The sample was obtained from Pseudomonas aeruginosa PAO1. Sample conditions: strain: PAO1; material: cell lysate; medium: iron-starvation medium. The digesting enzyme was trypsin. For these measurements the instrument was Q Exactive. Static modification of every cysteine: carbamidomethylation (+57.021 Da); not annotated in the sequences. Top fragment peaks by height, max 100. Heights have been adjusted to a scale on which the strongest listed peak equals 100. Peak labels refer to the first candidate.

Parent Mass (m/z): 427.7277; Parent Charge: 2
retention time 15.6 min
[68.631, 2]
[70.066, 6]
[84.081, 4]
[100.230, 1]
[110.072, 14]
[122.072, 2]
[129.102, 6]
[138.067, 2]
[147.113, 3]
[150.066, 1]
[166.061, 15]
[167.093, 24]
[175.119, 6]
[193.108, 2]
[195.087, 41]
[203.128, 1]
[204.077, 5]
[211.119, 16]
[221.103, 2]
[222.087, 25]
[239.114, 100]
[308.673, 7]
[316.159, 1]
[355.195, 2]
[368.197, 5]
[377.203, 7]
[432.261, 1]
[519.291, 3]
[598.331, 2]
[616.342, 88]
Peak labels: 175.119 y1 +R, 432.261 y4 +VAS, 519.291 y5 +S, 616.342 y6 +P, 308.673 y6²⁺, 377.203 y7²⁺ +H, 239.114 b2 +TH, 316.159 y3-NH3, 598.331 y6-H2O, 368.197 y7-H2O²⁺, 221.103 b2-H2O, 211.119 a2, 355.195 int. PSVA, 70.066 imm. P, 110.072 imm. H
Match: THPSVASR (prob. 99%)
Mods: none
Calculated mass: 853.4406 Da
Matched intensity: 66%
Bond coverage: 5 of 7
Protein match: Carbonic anhydrase (PA0102, Q9I730)
Organism: Pseudomonas aeruginosa
Observed mass: 853.441 Da
Residues whose order the peaks leave open: V5-S7